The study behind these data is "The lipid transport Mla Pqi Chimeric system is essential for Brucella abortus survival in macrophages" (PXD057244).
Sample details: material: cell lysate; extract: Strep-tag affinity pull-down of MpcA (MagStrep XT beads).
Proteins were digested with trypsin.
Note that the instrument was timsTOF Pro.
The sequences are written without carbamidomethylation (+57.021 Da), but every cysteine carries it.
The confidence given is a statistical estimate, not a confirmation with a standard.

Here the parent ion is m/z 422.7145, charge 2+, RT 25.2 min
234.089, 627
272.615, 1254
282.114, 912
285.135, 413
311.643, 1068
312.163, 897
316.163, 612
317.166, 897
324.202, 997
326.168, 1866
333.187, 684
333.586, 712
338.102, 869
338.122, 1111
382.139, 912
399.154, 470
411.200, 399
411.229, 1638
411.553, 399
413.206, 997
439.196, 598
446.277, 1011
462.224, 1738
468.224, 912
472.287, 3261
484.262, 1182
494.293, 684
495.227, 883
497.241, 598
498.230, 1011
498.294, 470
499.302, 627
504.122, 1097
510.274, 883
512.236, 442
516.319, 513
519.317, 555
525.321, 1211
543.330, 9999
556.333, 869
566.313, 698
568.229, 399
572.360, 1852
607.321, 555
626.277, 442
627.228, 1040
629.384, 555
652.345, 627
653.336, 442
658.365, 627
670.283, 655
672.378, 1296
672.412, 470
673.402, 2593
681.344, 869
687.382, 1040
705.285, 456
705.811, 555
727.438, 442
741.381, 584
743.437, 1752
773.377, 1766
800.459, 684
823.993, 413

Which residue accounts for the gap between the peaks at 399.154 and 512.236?
The match is leucine or isoleucine (L/I): gap 113.082, residue mass 113.084.

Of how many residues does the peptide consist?
Residue count: 7.

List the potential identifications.
ADDPLWK 99%

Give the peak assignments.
{"333.187": "y2", "446.277": "y3", "543.330": "y4", "658.365": "y5", "773.377": "y6", "399.154": "b4", "512.236": "b5", "316.163": "y2-NH3", "525.321": "y4-H2O"}

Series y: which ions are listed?
y2, y3, y4, y5 and y6.

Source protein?
ABC transporter, periplasmic substrate-binding protein, hypothetical (BruAb1_0220, Q57FF5), residues 92 to 98.

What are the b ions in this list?
b4 and b5.